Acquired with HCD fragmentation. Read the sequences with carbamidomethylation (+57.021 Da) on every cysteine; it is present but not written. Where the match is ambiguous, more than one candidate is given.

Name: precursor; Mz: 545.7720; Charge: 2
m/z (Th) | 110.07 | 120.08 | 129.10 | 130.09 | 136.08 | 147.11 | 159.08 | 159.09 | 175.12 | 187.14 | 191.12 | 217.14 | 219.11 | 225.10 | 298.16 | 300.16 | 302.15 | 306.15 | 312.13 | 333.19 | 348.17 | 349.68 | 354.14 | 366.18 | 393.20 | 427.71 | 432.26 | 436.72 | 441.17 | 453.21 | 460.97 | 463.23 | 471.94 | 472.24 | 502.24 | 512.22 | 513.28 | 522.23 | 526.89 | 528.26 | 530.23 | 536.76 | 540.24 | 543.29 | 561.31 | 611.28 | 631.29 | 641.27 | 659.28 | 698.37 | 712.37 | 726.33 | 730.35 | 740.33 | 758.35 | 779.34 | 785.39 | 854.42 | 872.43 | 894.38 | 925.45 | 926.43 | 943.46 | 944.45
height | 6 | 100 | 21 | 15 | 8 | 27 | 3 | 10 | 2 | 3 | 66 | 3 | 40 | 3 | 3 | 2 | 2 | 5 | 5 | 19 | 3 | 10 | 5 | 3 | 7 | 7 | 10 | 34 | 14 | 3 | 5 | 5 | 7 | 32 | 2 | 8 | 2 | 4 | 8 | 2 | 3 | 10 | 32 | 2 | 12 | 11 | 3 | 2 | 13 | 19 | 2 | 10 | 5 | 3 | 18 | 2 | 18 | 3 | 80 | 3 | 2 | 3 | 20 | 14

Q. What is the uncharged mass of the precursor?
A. Evaluating 2 × (m/z − 1.00728) gives 1089.529 Da.

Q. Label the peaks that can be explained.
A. y1+ 147.11, y2+ 333.19, y3+ 432.26, y4+ 561.31, y5+ 698.37, y5++ 349.68, y6+ 785.39, y6++ 393.20, y7+ 872.43, y7++ 436.72, y8+ 943.46, y8++ 472.24, b2+ 219.11, b3+ 306.15, b5+ 530.23, b6+ 659.28, b7+ 758.35, y1-H2O+ 129.10, y1-NH3+ 130.09, y4-H2O+ 543.29, y7-H2O+ 854.42, y7-H2O++ 427.71, y8-H2O+ 925.45, y8-H2O++ 463.23, b5-H2O+ 512.22, b6-H2O+ 641.27, a2+ 191.12, a7+ 730.35, p-H2O++ 536.76, internal-AS 159.08, internal-SH 225.10, internal-SSH 312.13, internal-HEV-H2O 348.17, internal-SHE 354.14, internal-HEV 366.18, internal-SSHE 441.17, internal-SHEV 453.21, H immonium 110.07, F immonium 120.08, W immonium 159.09

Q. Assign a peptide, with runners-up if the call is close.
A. FASSHEVWK
Match probability: 99%

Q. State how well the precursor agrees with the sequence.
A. The calculated m/z comes out at 545.7694, for an error of +4.7 ppm.

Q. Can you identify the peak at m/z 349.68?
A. Peak m/z 349.68 -> y5++: the last 5 residues (HEVWK), charge 2+.